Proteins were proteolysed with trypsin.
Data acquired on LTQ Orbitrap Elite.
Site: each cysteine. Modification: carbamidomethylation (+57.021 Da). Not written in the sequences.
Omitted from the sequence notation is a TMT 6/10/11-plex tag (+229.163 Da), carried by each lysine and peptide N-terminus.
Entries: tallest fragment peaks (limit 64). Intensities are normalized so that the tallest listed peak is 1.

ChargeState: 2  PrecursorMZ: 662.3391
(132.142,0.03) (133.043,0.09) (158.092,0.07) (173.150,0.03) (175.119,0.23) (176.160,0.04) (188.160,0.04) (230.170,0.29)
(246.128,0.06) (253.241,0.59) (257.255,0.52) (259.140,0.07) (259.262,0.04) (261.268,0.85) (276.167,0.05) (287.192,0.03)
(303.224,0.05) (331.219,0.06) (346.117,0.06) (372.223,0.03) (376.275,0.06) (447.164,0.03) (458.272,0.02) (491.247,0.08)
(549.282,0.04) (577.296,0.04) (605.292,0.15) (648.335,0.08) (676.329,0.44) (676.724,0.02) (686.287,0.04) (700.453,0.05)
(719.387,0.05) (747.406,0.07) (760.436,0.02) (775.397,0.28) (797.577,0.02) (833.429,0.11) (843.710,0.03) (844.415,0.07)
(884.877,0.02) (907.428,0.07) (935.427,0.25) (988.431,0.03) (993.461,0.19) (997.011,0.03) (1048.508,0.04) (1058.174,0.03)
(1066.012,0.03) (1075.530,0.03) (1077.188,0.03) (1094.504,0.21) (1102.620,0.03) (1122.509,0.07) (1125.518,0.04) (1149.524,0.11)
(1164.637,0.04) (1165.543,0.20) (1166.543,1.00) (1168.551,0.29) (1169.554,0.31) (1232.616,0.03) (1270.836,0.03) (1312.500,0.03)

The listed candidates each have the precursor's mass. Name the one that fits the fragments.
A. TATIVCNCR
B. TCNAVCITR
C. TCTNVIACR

Answer: B
Looking at matched b and y ions, we get 3 for A, 13 for B and 5 for C.

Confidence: 0.99
Marked peaks: 133.043 imm(C(cam)) | 158.092 y1-NH3 | 175.119 y1 | 230.170 tag ion | 259.140 y2-NH3 | 276.167 y2 | 303.224 a1 | 331.219 b1 | 346.117 int. CNA | 372.223 y3-NH3 | 491.247 b2 | 549.282 y4 | 577.296 a3 | 605.292 b3 | 648.335 a4 | 676.329 b4 | 719.387 y6 | 747.406 a5 | 775.397 b5 | 833.429 y7 | 907.428 a6 | 935.427 b6 | 993.461 y8 | 1048.508 b7